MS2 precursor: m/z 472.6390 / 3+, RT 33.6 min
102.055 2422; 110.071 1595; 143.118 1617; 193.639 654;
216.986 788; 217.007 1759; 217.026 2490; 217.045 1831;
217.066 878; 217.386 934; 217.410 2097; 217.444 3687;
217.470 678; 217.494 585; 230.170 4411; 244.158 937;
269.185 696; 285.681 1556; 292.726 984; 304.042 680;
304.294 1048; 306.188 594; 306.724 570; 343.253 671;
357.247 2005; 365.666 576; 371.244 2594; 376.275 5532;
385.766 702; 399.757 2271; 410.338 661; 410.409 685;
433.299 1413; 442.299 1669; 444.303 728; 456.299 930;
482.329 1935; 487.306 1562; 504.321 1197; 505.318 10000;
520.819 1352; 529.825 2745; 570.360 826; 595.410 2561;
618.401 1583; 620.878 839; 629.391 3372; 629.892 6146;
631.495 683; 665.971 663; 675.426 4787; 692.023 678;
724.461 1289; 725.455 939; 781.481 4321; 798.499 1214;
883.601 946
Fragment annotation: 376.275 [y1 +K[TMT6plex]] | 505.318 [y2 +E] | 618.401 [y3 +I] | 675.426 [y4 +G] | 193.639 [b1 2+ +[TMT6plex]-R] | 306.724 [b3 2+ +LL] | 371.244 [b4 2+ +E] | 798.499 [b5 +G] | 399.757 [b5 2+] | 456.299 [b6 2+ +I] | 520.819 [b7 2+ +E] | 487.306 [y2-H2O] | 244.158 [y2-H2O 2+] | 482.329 [b2-NH3] | 595.410 [b3-NH3] | 724.461 [b4-NH3] | 781.481 [b5-NH3] | 102.055 [E immonium] | 230.170 [intact tag]
Potential peptides:
#1 [TMT6plex]-RLLEGIEK[TMT6plex] | almost certain, 99%
Mods: a TMT 6/10/11-plex tag on the N-terminus and a TMT 6/10/11-plex tag on K8 | Elemental formula: C58[13C]8H116N14[15N]2O17 | Theoretical neutral mass: 1414.8913 Da | Error: +2.7 ppm | Neutral mass: 1414.895 Da | Residues whose order the peaks leave open: none

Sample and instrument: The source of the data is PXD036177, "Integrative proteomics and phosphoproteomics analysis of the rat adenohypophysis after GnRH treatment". The sample was obtained from Rattus norvegicus. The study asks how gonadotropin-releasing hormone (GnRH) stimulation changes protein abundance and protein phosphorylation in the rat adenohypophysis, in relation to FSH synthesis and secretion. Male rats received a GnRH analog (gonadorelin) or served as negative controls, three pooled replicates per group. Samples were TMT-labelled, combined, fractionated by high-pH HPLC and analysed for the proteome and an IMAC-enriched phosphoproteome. The sample: material: adenohypophysis; multiplexed conditions: negative control and GnRH (gonadorelin) treated. Digest: trypsin. Measured on Q Exactive HF (HCD).